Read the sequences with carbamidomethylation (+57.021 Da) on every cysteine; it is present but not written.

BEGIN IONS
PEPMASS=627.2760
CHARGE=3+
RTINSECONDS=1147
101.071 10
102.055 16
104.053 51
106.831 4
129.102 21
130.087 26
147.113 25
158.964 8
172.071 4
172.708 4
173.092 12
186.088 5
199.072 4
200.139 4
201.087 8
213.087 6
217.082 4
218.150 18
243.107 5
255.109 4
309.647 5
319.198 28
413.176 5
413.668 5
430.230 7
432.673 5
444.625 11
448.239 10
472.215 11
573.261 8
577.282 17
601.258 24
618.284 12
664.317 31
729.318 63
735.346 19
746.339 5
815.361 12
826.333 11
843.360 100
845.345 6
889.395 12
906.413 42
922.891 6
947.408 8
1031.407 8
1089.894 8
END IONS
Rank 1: AERDEQNMGNASEETAK (prob. 99%)
Molecular formula: C72H118N24O33S; Matched intensity: 87%; Bond coverage: 14 of 16; Order taken from the database: A1-E2, R3-D4
Assignments: 147.113 y1 | 218.150 y2 | 319.198 y3 | 448.239 y4 | 577.282 y5 | 664.317 y6 | 735.346 y7 | 906.413 y9 | 201.087 b2 | 472.215 b4 | 601.258 b5 | 729.318 b6 | 843.360 b7 | 1031.407 b9 | 129.102 y1-H2O | 130.087 y1-NH3 | 200.139 y2-H2O | 430.230 y4-H2O | 889.395 y9-NH3 | 826.333 b7-NH3 | 413.176 b7-H2O++ | 413.668 b7-NH3++ | 173.092 a2 | 573.261 a5 | 815.361 a7 | 172.071 GN internal | 186.088 NA internal | 199.072 SE-H2O internal | 217.082 SE internal | 243.107 QN internal | 101.071 immonium Q | 102.055 immonium E | 104.053 immonium M

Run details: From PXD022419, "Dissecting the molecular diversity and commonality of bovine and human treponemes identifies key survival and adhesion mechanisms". Sample details: material: cell pellet. Enzyme: trypsin. Run on Q Exactive.